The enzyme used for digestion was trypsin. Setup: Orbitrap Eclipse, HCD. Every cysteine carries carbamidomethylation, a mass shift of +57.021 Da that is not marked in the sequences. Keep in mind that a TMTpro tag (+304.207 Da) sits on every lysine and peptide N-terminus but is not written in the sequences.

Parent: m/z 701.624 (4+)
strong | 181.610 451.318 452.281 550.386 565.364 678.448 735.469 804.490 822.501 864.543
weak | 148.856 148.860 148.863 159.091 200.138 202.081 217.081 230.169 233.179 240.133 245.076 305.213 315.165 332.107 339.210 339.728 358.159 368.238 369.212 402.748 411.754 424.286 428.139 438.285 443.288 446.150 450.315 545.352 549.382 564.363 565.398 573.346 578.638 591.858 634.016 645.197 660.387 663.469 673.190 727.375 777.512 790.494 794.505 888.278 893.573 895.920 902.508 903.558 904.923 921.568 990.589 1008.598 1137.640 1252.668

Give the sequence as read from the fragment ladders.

The precursor ion (m/z 701.624, charge 4+) has a neutral mass of 2802.467 Da.

Take water plus a proton (19.018) as the start and read the y series from the C-terminus:
y1 451.318: +432.300 = K(+304.21)
y2 550.386: +99.068 = V
y3 663.469: +113.083 = L/I
y4 777.512: +114.043 = N
y5 864.543: +87.031 = S
From: last y ion; to: whole peptide (MH+); difference: 1938.93 = an open gap

From the N-terminus, the b series, with one proton (1.007) as its origin:
b1 452.281: +451.274 = F with the terminal +304.21
b2 565.364: +113.083 = L/I
b3 678.448: +113.084 = L/I
b4 735.469: +57.021 = G
b5 822.501: +87.032 = S
b6 921.568: +99.067 = V
b7 1008.598: +87.030 = S
b8 1137.640: +129.042 = E
b9 1252.668: +115.028 = D

Given the precursor mass, the b ion at 1252.668 and the y ion at 864.543 break bonds that are 687.27 apart: an open gap

The steps fix FLLGSVSED(687.27 Da)SNLVK, where a mass stands for residues that they leave open. L = Leu or Ile.

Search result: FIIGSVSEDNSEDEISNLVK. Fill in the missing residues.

687.27 Da is NSEDEI, whose residues add up to 687.271.
Its calculated mass is 2802.478 Da, and the precursor gives 2802.467.

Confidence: 0.99
Fragment ions:
* 202.081 = internal-NS
* 217.081 = internal-SE
* 245.076 = internal-ED
* 305.213 = cleaved tag
* 315.165 = internal-ISN
* 332.107 = internal-SED
* 358.159 = internal-DEI
* 424.286 = a1
* 446.150 = internal-SEDN
* 451.318 = y1
* 452.281 = b1
* 550.386 = y2
* 565.364 = b2
* 663.469 = y3
* 678.448 = b3
* 735.469 = b4
* 777.512 = y4
* 794.505 = a5
* 804.490 = b5-H2O
* 822.501 = b5
* 864.543 = y5
* 893.573 = a6
* 903.558 = b6-H2O
* 921.568 = b6
* 990.589 = b7-H2O
* 1008.598 = b7
* 1137.640 = b8
* 1252.668 = b9